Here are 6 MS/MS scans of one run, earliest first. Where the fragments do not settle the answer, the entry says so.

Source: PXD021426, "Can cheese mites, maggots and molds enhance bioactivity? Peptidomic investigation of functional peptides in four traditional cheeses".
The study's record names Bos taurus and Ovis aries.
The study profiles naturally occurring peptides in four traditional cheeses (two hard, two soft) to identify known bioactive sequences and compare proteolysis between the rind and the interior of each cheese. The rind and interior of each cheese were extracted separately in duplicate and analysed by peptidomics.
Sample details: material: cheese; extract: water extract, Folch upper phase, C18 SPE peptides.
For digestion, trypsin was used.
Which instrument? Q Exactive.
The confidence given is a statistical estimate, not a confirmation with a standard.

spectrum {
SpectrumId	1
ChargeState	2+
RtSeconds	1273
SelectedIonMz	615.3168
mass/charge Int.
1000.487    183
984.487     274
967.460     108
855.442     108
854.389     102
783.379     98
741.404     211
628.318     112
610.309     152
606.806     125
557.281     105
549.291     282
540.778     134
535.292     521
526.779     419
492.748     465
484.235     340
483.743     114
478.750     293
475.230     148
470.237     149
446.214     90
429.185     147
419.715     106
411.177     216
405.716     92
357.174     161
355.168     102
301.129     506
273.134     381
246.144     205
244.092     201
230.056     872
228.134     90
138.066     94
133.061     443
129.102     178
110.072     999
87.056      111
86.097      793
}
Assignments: y1 (133.06); y2 (246.14); b2 (301.13); b3 (429.19); b4 (557.28); b5 (628.32); b6 (741.40); b7 (855.44); b8 (984.49); b8++ (492.75); b9++ (549.29); y2-H2O (228.13); y3-H2O (357.17); b3-H2O (411.18); b5-H2O (610.31); b7-NH3++ (419.72); b8-NH3 (967.46); b8-H2O++ (483.74); b8-NH3++ (484.24); b9-NH3++ (540.78); a2 (273.13); p-NH3++ (606.81); int. NE (244.09); Imm-L/I (86.10); Imm-N (87.06); Imm-H (110.07)
Best candidate: HYQKALNEIN
Probability: 0.99
Calculated monoisotopic mass: 1228.6200 Da | Measured neutral mass: 1228.619 Da | Termini: one end was not made by the enzyme | Stretches of unproven order: H1-Y2

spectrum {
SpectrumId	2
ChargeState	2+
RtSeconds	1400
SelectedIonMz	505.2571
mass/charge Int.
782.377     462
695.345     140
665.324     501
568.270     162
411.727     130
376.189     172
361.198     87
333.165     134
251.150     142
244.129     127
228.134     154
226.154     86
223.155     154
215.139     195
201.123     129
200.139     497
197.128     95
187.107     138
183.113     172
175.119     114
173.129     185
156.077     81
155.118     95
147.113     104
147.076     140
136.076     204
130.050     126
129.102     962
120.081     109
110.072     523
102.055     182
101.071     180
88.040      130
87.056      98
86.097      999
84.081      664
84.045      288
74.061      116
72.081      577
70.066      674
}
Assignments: y1 (175.12); y6 (695.35); y7 (782.38); b2 (228.13); a1 (87.06); a2 (200.14); Imm-T (74.06); Imm-L/I (86.10); Imm-F (120.08)
Best candidate: NLSSNTAFR
Probability: 0.55
Measured neutral mass: 1008.500 Da

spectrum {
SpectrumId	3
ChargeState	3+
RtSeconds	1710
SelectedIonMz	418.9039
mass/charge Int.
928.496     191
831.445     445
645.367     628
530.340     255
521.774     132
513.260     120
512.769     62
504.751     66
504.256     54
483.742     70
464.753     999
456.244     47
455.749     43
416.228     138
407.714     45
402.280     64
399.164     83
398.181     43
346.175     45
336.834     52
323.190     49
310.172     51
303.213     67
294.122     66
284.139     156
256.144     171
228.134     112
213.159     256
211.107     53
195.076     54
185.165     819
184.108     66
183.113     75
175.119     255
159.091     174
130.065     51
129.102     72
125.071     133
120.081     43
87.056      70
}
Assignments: y1 (175.12); y2 (303.21); y3 (402.28); y4 (530.34); y5 (645.37); y5++ (323.19); y6 (831.45); y6++ (416.23); y7 (928.50); y7++ (464.75); y7+++ (310.17); y8++ (521.77); b2 (213.16); y6-NH3++ (407.71); y7-H2O++ (455.75); y7-NH3++ (456.24); y8-H2O++ (512.77); y8-NH3++ (513.26); a2 (185.17); int. LN (228.13); int. PW-CO (256.14); int. PW (284.14); int. NPW (398.18); int. PWD (399.16); Imm-N (87.06); Imm-W (159.09)
Best candidate: VLNPWDQVKR
Probability: 0.99
Calculated monoisotopic mass: 1253.6881 Da | Measured neutral mass: 1253.690 Da | Termini: one end was not made by the enzyme | Stretches of unproven order: V1-L2

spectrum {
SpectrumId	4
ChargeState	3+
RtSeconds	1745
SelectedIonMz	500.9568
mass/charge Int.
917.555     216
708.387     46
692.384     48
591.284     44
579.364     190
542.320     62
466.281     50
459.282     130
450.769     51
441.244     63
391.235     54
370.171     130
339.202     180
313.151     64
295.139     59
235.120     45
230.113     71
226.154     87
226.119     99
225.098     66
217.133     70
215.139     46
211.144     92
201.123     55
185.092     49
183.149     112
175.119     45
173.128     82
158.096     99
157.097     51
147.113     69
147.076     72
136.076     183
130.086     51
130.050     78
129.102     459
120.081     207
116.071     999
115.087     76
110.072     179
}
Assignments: y1 (116.07); y2 (215.14); b2 (225.10); b4 (466.28); b5 (579.36); b8 (917.56); b8++ (459.28); b8-NH3++ (450.77); b10-H2O++ (542.32); int. GV-CO (129.10); int. GV (157.10); int. IP-CO (183.15); int. PS (185.09); int. IP (211.14); int. QP (226.12); int. QPS-H2O (295.14); int. QPS (313.15); int. PLQ (339.20); int. PSQG (370.17); Imm-H (110.07)
Best candidate: HSKLIPLQPSQGVP
Probability: 0.90
Calculated monoisotopic mass: 1499.8460 Da | Measured neutral mass: 1499.849 Da | Termini: one end was not made by the enzyme | Stretches of unproven order: H1-S2, K3-L4, P6-Q8, P9-G12

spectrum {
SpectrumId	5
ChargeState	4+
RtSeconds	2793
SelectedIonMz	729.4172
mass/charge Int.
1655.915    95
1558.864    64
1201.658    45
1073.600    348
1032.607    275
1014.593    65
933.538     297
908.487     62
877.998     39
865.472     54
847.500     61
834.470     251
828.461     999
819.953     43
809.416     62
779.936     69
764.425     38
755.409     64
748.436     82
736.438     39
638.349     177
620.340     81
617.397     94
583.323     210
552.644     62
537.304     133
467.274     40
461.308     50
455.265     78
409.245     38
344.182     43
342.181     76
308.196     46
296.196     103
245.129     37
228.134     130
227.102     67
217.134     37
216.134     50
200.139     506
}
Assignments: y4 (461.31); y6 (617.40); y7 (748.44); y8 (847.50); y10 (1073.60); y10++ (537.30); y11 (1201.66); y14 (1558.86); y14++ (779.94); y15 (1655.92); y15++ (828.46); y15+++ (552.64); y16++ (878.00); b2 (228.13); b7 (764.43); b8 (865.47); y15-NH3++ (819.95); a2 (200.14); a7 (736.44); int. SK (216.13); int. PF-CO (217.13); int. PE (227.10); int. PF (245.13); int. PVV (296.20); int. IPP (308.20); int. PPF (342.18); int. PPLT (409.25); int. PPFL (455.27); int. PPFLQ (583.32); int. PPLTQT (638.35)
Best candidate: NIPPLTQTPVVVPPFLQPEVMGVSKVK
Probability: 0.90
Calculated monoisotopic mass: 2913.6402 Da | Measured neutral mass: 2913.640 Da | Termini: one end was not made by the enzyme | Stretches of unproven order: N1-I2, P3-Q7, P9-V11, P14-L16, P18-E19, G22-V23, S24-K27

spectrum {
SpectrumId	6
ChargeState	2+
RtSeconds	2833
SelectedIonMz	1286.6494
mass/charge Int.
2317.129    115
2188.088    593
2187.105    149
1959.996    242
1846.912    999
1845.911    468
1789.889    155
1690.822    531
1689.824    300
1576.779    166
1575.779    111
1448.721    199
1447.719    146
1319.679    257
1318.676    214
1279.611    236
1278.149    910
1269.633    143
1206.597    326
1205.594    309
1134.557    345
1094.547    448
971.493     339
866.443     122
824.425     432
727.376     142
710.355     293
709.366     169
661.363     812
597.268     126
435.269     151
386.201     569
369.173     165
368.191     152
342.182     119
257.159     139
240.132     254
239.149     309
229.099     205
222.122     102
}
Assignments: y3 (435.27); y5 (661.36); y6 (824.43); y7 (971.49); y8 (1134.56); y9 (1205.59); y10 (1318.68); y11 (1447.72); y12 (1575.78); y13 (1689.82); y15 (1845.91); b2 (257.16); b3 (386.20); b6 (727.38); b2-H2O (239.15); b2-NH3 (240.13); b3-H2O (368.19); b3-NH3 (369.17); b5-NH3 (597.27); b6-H2O (709.37); b6-NH3 (710.36); b8-NH3 (866.44); int. PM (229.10); int. PMI (342.18); y9 M+1 (1206.60); y10 M+1 (1319.68); y11 M+1 (1448.72); y12 M+1 (1576.78); y13 M+1 (1690.82); y15 M+1 (1846.91)
Best candidate: QKEPMIGVNQELAYFYPELFR
Probability: 0.99
Calculated monoisotopic mass: 2571.2832 Da | Protein match: Alpha-S1-casein (CSN1S1, P02662) | Measured neutral mass: 2571.284 Da | Termini: one end was not made by the enzyme | Stretches of unproven order: Q1-K2, P4-I6, G7-V8, P17-E18, L19-R21